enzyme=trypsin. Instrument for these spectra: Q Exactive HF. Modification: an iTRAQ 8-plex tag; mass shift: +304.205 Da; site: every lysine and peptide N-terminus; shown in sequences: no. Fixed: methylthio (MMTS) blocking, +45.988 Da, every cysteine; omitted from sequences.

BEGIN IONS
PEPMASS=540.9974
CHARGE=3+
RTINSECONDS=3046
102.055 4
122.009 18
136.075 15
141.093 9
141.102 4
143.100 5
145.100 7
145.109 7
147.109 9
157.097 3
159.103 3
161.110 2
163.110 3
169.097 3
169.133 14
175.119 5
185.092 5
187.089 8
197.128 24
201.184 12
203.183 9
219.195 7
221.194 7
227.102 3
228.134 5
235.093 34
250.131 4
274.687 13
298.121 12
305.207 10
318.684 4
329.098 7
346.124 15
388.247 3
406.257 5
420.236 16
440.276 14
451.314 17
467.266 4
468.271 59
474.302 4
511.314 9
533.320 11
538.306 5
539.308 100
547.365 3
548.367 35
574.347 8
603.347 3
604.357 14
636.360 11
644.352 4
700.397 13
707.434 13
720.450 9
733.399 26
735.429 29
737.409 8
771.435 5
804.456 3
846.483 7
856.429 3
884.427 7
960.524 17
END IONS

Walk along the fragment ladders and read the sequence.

Precursor: m/z 540.9974; charge: 3+; neutral mass: 1619.970 Da.

b series, N-terminal residue first, counted from a proton (1.007):
b1 420.236: +419.229 = D with the terminal +304.21
b2 533.320: +113.084 = L/I
b3 604.357: +71.037 = A
b4 733.399: +129.042 = E
b5 846.483: +113.084 = L/I
b6 960.524: +114.041 = N
From: last b ion; to: whole peptide (MH+ - H2O); difference: 642.44 = residues not identified by this step

These singly charged ions give only part of the sequence: DLAELN{642.44}. Any L could be I.

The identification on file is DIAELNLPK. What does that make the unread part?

642.44: LPK(itraq8), 642.437 by calculation
Whole peptide: calculated 1619.971 Da, measured 1619.970.

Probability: 99%
What each peak is: 548.367: y2, 733.399: b4, 451.314: y1, 960.524: b6, 420.236: b1, 604.357: b3, 274.687: y2 2+, 533.320: b2, 846.483: b5, 102.055: E immonium, 388.247: y4 2+